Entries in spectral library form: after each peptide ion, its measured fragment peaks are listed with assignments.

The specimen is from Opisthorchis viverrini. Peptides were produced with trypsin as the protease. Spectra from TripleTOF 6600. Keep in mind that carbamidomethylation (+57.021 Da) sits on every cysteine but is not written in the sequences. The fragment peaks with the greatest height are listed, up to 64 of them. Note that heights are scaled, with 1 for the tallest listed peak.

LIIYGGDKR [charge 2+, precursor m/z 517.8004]
159.076 0.33; 199.179 0.50 a2; 227.176 0.64 b2; 303.218 0.50 y2; 338.187 0.33; 340.263 0.33 b3; 403.716 0.34; 404.728 0.33 y7^2; 480.941 0.33; 482.915 0.50;
532.296 0.38 y5; 578.792 0.38; 644.310 0.47; 695.349 0.50 y6; 729.423 0.33; 808.441 1.00 y7; 873.405 0.33; 917.447 0.28
Probability correct: 0.99

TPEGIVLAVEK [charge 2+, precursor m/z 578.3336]
102.054 0.04 imm E; 129.107 0.02; 147.115 0.03 y1; 171.110 0.06 a2; 171.127 0.02; 199.107 0.08 b2; 227.104 0.02 int(PE); 258.141 0.02 y2-H2O; 276.157 0.05 y2; 284.124 0.02 int(PEG);
300.153 0.01 a3; 310.151 0.01 b3-H2O; 328.148 0.06 b3; 328.178 0.01; 353.216 0.01; 369.210 0.03; 375.229 0.03 y3; 381.216 0.02; 385.168 0.04 b4; 397.208 0.03 int(PEGI);
446.256 0.04 y4; 446.270 0.04; 470.240 0.03; 470.280 0.02 y9-H2O^2; 496.272 0.01 int(PEGIV); 498.243 0.06; 498.264 0.06 b5; 527.794 0.06 y10^2; 527.849 0.02; 528.334 0.02;
556.337 0.01; 559.318 0.02; 559.346 0.05 y5; 569.323 0.06 p-H2O^2; 569.359 0.01; 576.547 0.02; 597.324 0.03 b6; 609.369 0.02 int(PEGIVL); 658.372 0.02; 658.407 0.10 y6;
658.427 0.09; 658.450 0.02; 680.422 0.01; 682.422 0.01 a7; 710.403 0.02 b7; 763.433 0.02 b8-H2O; 771.479 0.03; 771.506 0.05 y7; 781.435 0.03 b8; 781.469 0.01;
828.477 0.02; 828.516 0.22 y8; 828.552 0.05; 880.515 0.03 b9; 930.489 0.02; 939.544 0.03 y9-H2O; 957.524 0.04; 957.560 0.19 y9; 957.631 0.03; 1009.573 0.02 b10;
1036.618 0.02 y10-H2O; 1054.594 0.03; 1054.617 0.30 y10; 1155.661 1.00 p
Probability correct: 0.99

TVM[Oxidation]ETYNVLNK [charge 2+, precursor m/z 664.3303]
136.075 0.38 imm Y; 173.130 0.88 a2; 201.125 0.38 b2; 259.066 0.25; 261.157 0.25 y2; 267.103 0.25; 286.127 0.25; 356.130 0.25; 375.169 0.25; 375.239 0.38;
438.041 0.28; 477.201 0.25 b4; 564.275 1.00 y9^2; 593.312 0.25; 629.334 0.25; 648.350 0.25; 659.269 0.25; 750.402 0.73 y6; 785.428 0.38; 851.448 0.75 y7;
852.472 0.41; 871.367 0.21; 891.497 0.25; 893.957 0.25; 962.486 0.35 y8-H2O; 974.462 0.25; 980.541 0.50 y8; 981.405 0.21; 1049.489 0.25 b9-H2O; 1063.549 0.36 y9-CH4SO;
1110.590 0.25; 1127.477 0.41; 1127.582 0.91 y9; 1226.604 0.41 y10
Probability correct: 0.99

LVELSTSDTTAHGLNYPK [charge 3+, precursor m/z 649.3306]
110.072 0.18 imm H; 111.044 0.15; 129.103 0.13 y1-H2O; 133.085 0.51; 177.110 0.15; 185.164 0.84 a2; 195.124 0.15; 199.101 0.15; 213.148 0.18; 213.162 0.40 b2;
287.146 0.15; 331.170 0.12; 342.193 0.12 b3; 343.213 0.07; 354.186 0.08; 375.200 0.07; 401.200 0.11; 405.161 0.07 int(TSDT); 429.234 0.07 int(VELS); 431.195 0.07;
432.178 0.07; 455.236 0.07; 455.281 0.16 b4; 467.262 0.07; 499.258 0.07; 514.773 0.11; 631.329 0.11; 643.326 0.11 p-H2O^3; 691.372 0.15 y6; 696.334 0.12;
702.839 0.22 y13^2; 746.363 0.37 y14^2; 746.845 0.26; 802.902 0.48 y15^2; 803.389 0.18; 828.420 0.14 y7; 858.437 0.21 y16-H2O^2; 867.404 0.37 y16^2; 867.893 0.15 y16^2 iso1; 896.961 0.15;
916.957 0.16 y17^2; 920.441 0.11; 959.448 0.13; 978.495 0.07; 1000.515 0.11 y9; 1028.471 0.07; 1030.005 0.07; 1030.408 0.07; 1034.528 0.11; 1084.504 0.07 y10-NH3;
1101.591 0.11 y10; 1126.518 1.00; 1127.505 0.18; 1171.583 0.12; 1216.601 0.07 y11; 1273.661 0.16; 1297.158 0.73; 1679.828 0.13; 1733.885 0.66 y16
Probability correct: 0.99

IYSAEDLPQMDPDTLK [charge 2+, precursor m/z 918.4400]
136.075 0.17 imm Y; 159.077 0.06 int(SA); 185.090 0.06 int(DP-CO); 189.116 0.06; 201.078 0.06; 213.086 0.06 int(DP); 249.161 0.44 a2; 277.164 0.20 b2; 288.122 0.09 int(SAE); 304.127 0.07;
314.129 0.06 int(PDT); 346.179 0.12 b3-H2O; 361.249 0.06 y3; 364.204 0.15; 401.190 0.07; 401.225 0.07; 403.170 0.06; 407.255 0.07; 409.194 0.06; 417.216 0.17 b4-H2O;
451.199 0.10; 472.179 0.15 int(PQMD); 488.248 0.12; 498.221 0.09; 505.272 0.06; 516.230 0.15; 536.253 0.08; 566.201 0.09; 573.310 0.40; 573.330 0.32 y5;
573.352 0.20; 611.339 0.09; 633.297 0.09; 634.289 0.09; 661.304 0.12 b6-H2O; 679.301 0.26 b6; 688.337 0.29 y6; 688.387 0.09; 731.081 0.06; 746.386 0.06;
747.365 0.08; 764.383 0.10 a7; 771.346 0.06 y14-H2O^2; 774.362 0.17 b7-H2O; 792.371 0.26 b7; 819.438 0.12; 861.942 0.06; 898.374 0.09; 1009.466 0.09; 1026.485 0.15 y9-H2O;
1044.448 0.24; 1044.479 0.48; 1044.504 0.79 y9; 1044.535 1.00; 1148.539 0.06 b10; 1157.569 0.24 y10; 1157.650 0.09; 1263.556 0.11 b11; 1272.601 0.31 y11; 1272.663 0.10;
1273.633 0.09; 1401.650 0.32 y12; 1401.734 0.15; 1472.682 0.17 y13
Probability correct: 0.99